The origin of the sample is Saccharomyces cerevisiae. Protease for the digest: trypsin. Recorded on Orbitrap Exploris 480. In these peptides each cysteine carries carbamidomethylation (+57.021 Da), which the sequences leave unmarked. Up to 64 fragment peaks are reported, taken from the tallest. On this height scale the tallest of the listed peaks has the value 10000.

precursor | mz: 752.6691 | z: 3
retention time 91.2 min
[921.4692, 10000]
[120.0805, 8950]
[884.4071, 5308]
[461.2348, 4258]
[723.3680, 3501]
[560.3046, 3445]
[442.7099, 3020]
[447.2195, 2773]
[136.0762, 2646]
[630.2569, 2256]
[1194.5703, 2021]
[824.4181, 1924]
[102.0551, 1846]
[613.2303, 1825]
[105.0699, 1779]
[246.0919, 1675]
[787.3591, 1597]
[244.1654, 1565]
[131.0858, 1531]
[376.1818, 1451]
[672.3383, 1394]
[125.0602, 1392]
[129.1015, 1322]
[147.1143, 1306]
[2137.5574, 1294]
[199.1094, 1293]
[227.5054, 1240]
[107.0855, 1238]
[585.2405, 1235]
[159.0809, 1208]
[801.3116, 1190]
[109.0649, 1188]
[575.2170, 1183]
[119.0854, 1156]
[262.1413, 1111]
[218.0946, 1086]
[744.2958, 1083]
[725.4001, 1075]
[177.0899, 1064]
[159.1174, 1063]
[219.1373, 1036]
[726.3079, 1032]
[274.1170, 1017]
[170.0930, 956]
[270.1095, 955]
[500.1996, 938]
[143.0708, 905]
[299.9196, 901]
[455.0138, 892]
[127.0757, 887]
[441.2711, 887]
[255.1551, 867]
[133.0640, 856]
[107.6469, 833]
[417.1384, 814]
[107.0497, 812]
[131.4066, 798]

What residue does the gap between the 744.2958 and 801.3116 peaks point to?
A difference of 57.0158 is observed; it matches glycine (G), residue mass 57.0215.

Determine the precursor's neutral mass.
2254.985 Da [(m/z − 1.00728) × 3].

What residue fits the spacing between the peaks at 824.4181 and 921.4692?
The gap amounts to 97.0511; the matching residue is proline (P) at residue mass 97.0528.

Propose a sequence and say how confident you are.
DGPM[Oxidation]NVNGNFGSEPTYLANDK
Posterior probability: 0.99

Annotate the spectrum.
y8 at 921.4692, F immonium at 120.0805, y8++ at 461.2348, y6 at 723.3680, y5 at 560.3046, y4 at 447.2195, Y immonium at 136.0762, b6 at 630.2569, y11 at 1194.5703, y7 at 824.4181, E immonium at 102.0551, b6-NH3 at 613.2303, y3 at 376.1818, y1-H2O at 129.1015, y1 at 147.1143, PT internal at 199.1094, b8 at 801.3116, y2 at 262.1413, b7 at 744.2958, b3 at 270.1095, b4 at 417.1384

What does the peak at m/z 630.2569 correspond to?
At m/z 630.2569: b6, corresponding to the first 6 residues (DGPMNV), charge 1+.

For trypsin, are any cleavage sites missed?
Count: 0.